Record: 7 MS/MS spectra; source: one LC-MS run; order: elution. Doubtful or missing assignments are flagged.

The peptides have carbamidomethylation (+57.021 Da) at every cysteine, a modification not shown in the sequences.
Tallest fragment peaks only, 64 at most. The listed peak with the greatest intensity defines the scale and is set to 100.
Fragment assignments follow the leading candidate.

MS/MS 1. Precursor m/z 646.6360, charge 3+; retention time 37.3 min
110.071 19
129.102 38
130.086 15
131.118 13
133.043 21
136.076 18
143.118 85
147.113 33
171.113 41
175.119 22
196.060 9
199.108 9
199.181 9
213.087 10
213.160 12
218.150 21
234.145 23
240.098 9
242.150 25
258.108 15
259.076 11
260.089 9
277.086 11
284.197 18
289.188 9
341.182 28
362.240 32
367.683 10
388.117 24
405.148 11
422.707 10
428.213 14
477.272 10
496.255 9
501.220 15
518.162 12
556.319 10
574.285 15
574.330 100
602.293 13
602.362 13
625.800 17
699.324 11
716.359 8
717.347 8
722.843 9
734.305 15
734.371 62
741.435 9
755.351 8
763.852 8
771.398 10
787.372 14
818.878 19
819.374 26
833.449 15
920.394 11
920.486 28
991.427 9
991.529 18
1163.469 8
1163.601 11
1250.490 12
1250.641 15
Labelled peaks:
147.113	y1 +K
234.145	y2 +S
362.240	y3 +K
477.272	y4 +D
367.683	y6 2+ +CP
496.255	y9 2+ +ASV
171.113	b2 +GL
284.197	b3 +I
129.102	y1-H2O
130.086	y1-NH3
143.118	a2
260.089	int SGD
341.182	int PDK
405.148	int QEM(+15.99)
428.213	int PDKS
133.043	imm(C(cam))
Peptide matches:
1. GLIQEM(+15.99)SGDASVCPDKSK [confident, 99%]
Modified residues: oxidation on M6 | Precursor mass error: -0.4 ppm | Intensity explained: 34% | Protein: Semaphorin-4D (SEMA4D, Q92854) | Species: Homo sapiens

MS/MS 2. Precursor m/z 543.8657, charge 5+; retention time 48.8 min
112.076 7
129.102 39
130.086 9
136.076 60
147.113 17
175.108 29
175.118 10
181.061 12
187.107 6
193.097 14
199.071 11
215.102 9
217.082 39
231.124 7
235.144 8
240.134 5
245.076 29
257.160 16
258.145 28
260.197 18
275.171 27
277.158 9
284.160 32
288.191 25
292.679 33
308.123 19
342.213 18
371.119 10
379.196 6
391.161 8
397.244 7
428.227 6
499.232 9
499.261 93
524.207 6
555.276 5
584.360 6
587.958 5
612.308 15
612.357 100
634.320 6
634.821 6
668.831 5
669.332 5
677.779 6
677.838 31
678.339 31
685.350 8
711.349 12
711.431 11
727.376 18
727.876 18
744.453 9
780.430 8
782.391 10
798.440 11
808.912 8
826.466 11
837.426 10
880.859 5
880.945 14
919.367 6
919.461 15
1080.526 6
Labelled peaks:
147.113	y1 +K
275.171	y2 +Q
499.261	b5
612.357	b6 +L
129.102	y1-H2O
130.086	y1-NH3
257.160	y2-H2O
258.145	y2-NH3
668.831	y12-H2O 2+
308.123	int SGY
428.227	int GRVD
136.076	imm(Y)
669.332	y12-H2O 2+ 13C
Peptide matches:
1. AGRVDLVDESGYVSGYKHAGTYDQK [tentative, 60%]
2. another sequence or form [tentative, 40%]

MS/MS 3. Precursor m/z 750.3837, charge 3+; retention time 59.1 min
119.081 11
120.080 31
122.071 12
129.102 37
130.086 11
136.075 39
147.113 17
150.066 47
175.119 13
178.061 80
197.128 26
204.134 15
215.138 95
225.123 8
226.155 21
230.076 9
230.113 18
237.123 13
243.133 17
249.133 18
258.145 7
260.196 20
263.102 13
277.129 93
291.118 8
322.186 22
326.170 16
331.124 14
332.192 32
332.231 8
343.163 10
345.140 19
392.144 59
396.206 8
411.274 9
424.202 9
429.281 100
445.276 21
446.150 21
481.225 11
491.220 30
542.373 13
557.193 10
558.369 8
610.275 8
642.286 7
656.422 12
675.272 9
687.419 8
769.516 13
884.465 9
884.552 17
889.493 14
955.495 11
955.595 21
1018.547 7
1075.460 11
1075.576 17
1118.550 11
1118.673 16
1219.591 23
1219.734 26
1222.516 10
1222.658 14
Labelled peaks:
147.113	y1 +K
204.134	y2 +G
332.231	y3 +K
429.281	y4 +P
542.373	y5 +L
243.133	b2 +EI
129.102	y1-H2O
130.086	y1-NH3
411.274	y4-H2O
225.123	b2-H2O
326.170	b3-H2O
215.138	a2
331.124	int DTN
343.163	int NDI
345.140	int TQD
446.150	int DTND
136.075	imm(Y)
Peptide matches:
1. EITQDTNDITYADLNLPKGK [fairly confident, 90%]
Modified residues: none | Precursor mass error: +3.1 ppm | Intensity explained: 33% | Protein: Tyrosine-protein phosphatase non-receptor type substrate 1 (SIRPA, P78324) | Species: Homo sapiens

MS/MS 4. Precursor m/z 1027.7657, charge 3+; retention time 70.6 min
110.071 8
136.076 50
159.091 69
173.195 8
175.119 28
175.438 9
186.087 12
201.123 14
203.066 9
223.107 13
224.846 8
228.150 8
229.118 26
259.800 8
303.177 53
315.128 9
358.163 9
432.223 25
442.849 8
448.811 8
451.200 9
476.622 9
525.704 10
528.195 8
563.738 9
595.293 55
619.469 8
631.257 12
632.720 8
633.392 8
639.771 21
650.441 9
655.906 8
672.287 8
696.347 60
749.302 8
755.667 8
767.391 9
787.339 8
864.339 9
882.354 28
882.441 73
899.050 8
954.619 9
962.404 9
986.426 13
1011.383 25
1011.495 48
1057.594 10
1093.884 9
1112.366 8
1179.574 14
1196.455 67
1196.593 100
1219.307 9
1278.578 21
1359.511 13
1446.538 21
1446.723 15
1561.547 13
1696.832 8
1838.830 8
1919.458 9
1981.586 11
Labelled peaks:
175.119	y1 +R
303.177	y2 +Q
432.223	y3 +E
229.118	b2 +LD
201.123	a2
315.128	int GQE
358.163	int DLE
451.200	int WTY
136.076	imm(Y)
159.091	imm(W)
Peptide matches:
1. LDWDDRTM(+15.99)NDLEDSYGQEWTYEQR [tentative, 60%]
2. another sequence or form [tentative, 40%]

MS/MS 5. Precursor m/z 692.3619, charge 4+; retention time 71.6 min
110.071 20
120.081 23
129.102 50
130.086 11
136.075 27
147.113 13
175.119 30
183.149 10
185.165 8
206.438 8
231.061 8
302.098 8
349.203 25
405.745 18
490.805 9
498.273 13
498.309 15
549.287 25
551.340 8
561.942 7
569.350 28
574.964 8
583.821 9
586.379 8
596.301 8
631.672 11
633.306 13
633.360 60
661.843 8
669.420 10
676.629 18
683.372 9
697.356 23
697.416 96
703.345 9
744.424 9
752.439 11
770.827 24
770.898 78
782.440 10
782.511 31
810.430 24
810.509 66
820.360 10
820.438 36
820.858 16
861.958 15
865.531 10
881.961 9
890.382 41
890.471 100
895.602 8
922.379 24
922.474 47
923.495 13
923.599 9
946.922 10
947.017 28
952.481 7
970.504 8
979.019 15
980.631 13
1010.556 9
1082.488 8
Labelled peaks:
175.119	y1 +R
549.287	y4 +PNY
583.821	y9 2+
633.360	y10 2+ +V
770.898	y12 2+ +CD
596.301	y14 3+ +M(+15.99)V
498.309	b4
569.350	b5 +A
697.416	b6 +Q
349.203	b6 2+
405.745	b7 2+ +L
490.805	b9 2+ +LG
810.430	b21 3+
551.340	b5-H2O
110.071	imm(H)
136.075	imm(Y)
Peptide matches:
1. ERVLAQLLGM(+15.99)VCDVRPQVHPNYR [fairly confident, 90%]
Modified residues: oxidation on M10 | Precursor mass error: -1.2 ppm | Intensity explained: 36% | Protein: V-type proton ATPase subunit G 2 (ATP6V1G2, O95670) | Species: Homo sapiens

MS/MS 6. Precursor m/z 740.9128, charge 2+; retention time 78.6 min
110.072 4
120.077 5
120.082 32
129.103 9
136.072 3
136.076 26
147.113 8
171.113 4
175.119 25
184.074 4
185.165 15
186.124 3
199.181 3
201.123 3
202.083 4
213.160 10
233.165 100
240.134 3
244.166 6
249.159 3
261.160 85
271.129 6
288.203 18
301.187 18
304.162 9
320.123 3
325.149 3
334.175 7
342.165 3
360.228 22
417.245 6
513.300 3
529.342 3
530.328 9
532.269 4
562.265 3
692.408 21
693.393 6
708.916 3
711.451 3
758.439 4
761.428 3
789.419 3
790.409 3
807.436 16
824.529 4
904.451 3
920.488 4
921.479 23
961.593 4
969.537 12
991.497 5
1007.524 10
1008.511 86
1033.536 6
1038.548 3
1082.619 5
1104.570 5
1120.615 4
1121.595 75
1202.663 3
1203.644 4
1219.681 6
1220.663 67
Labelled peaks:
175.119	y1 +R
288.203	y2 +I
417.245	y3 +Q(+0.98)
530.328	y4 +L
693.393	y5 +Y
807.436	y6 +N
921.479	y7 +N
1008.511	y8 +S
1121.595	y9 +L
1220.663	y10 +V
261.160	b2 +FI
360.228	b3 +V
513.300	y4-NH3
790.409	y6-NH3
904.451	y7-NH3
1104.570	y9-NH3
1203.644	y10-NH3
233.165	a2
184.074	int SN-H2O
185.165	int IV-CO
201.123	int LS
202.083	int SN
213.160	int IV
120.082	imm(F)
136.076	imm(Y)
Peptide matches:
1. FIVLSNNYLQ(+0.98)IR [confident, 99%]
Modified residues: deamidation on Q10 | Precursor mass error: +1.7 ppm | Intensity explained: 75% | Protein: Neural cell adhesion molecule 1 (NCAM1, P13591) | Species: Homo sapiens

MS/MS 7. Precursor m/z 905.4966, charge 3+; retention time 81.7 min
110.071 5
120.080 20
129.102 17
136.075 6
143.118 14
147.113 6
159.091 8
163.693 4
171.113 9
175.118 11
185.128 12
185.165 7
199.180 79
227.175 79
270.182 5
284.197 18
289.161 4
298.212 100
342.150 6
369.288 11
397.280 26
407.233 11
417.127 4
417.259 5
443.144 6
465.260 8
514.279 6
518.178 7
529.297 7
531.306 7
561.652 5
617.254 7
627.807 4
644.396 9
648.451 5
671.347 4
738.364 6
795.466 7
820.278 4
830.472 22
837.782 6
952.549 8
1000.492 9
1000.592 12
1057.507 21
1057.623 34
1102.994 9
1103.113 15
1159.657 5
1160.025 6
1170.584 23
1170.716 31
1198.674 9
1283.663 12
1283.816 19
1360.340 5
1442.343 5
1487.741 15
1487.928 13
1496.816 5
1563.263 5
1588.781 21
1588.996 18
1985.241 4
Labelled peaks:
175.118	y1 +R
289.161	y2 +N
417.259	y3 +K
531.306	y4 +N
529.297	y10 2+
227.175	b2 +LI
298.212	b3 +A
397.280	b4 +V
514.279	y4-NH3
199.180	a2
369.288	a4
270.182	int VIG
284.197	int IAV
417.127	int GDED
120.080	imm(F)
Peptide matches:
1. LIAVIGDEDTVTGFLLGGIGELNKNR [fairly confident, 90%]
Modified residues: none | Precursor mass error: +1.1 ppm | Intensity explained: 43% | Protein: V-type proton ATPase subunit F (ATP6V1F, Q16864) | Species: Homo sapiens

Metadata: Taxon: Homo sapiens. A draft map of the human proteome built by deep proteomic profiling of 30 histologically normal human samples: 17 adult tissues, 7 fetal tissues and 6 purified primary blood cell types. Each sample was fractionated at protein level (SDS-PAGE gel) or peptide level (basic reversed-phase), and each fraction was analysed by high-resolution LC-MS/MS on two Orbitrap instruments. Experimental condition: clinical group: histologically normal; time: adult; material: frontal cortex; extract: basic reversed-phase peptide fractionation; method: basic reversed-phase fractionation, LTQ Orbitrap Elite; fraction: 22. Proteolysis: trypsin. The peptide ions were fragmented by HCD.